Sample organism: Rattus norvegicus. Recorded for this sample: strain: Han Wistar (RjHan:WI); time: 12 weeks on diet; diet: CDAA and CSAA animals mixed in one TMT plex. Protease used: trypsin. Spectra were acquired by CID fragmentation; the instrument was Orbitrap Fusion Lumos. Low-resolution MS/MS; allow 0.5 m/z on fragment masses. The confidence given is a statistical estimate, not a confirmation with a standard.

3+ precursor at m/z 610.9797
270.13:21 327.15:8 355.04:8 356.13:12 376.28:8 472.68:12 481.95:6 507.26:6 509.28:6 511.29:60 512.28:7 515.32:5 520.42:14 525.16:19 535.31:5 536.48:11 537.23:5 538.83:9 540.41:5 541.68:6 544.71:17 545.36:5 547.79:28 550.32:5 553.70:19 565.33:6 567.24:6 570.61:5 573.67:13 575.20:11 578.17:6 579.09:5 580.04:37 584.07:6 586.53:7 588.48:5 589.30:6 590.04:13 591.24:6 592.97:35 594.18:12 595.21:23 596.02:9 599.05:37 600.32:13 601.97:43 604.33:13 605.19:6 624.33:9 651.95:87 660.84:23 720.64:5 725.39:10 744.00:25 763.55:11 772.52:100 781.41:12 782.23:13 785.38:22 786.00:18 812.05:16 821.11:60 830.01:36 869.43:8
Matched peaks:
270.13 y(3)
327.15 y(4)
511.29 y(6)
624.33 y(7)
725.39 y(8)
782.23 y(9)
869.43 y(10)
525.16 b(8) 2+
553.70 b(9) 2+
604.33 b(10) 2+
660.84 b(11) 2+
781.41 b(14) 2+
830.01 b(15) 2+
651.95 b(11)-H2O 2+
744.00 b(13)-H2O 2+
772.52 b(14)-H2O 2+
821.11 b(15)-H2O 2+
512.28 y(6) iso1
Candidate peptides: {"(tmt)-TLSQSSESGTLPSGPPG": 0.90}
Modified residues: a TMT 6/10/11-plex tag on the N-terminus | Elemental formula: C74[13C]4H128N19[15N]O30 | Error: -2.0 ppm | Matched intensity: 49% | Bond coverage: 8 of 16 | Source protein: Protein NDRG2 (Ndrg2, Q8VBU2) | Residues: 348-364 | Precursor neutral mass: 1829.917 Da | Termini: one end was not made by the enzyme | Order taken from the database: T1-E7, P12-S13, P16-G17